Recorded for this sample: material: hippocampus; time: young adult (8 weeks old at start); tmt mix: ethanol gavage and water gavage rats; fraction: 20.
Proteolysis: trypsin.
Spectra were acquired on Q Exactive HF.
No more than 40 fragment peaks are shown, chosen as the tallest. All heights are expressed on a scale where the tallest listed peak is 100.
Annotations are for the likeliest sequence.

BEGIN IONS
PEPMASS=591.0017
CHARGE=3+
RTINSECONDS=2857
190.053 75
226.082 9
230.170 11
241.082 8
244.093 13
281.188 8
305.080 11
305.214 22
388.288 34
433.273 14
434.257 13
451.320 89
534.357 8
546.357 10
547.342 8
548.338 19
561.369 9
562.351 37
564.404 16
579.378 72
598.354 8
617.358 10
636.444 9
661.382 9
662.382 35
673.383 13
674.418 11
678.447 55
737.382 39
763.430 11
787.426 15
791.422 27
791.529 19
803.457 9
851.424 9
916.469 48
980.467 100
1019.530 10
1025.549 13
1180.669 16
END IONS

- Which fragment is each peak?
  b5 (980.467), y1 (451.320), b1 (190.053), y2 (579.378), y3 (678.447), b5-CH4SO (916.469), b3 (737.382), y2-NH3 (562.351), internal DK(+304.21)N (662.382), internal DK(+304.21)NE (791.422), whole tag (305.214), internal DK(+304.21) (548.338), y4 (791.529), b4-CH4SO (787.426), internal NE (244.093), b3-CH4SO (673.383), b2 (305.080), b4 (851.424), y2-H2O (561.369), internal NE-H2O (226.082), b2-CH4SO (241.082)

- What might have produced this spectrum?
  (+42.01)-M(+15.99)DK(+304.21)NELVQK(+304.21)
Match probability: 0.99
Other candidates: nothing close

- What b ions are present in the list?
  b1, b2, b3, b4 and b5.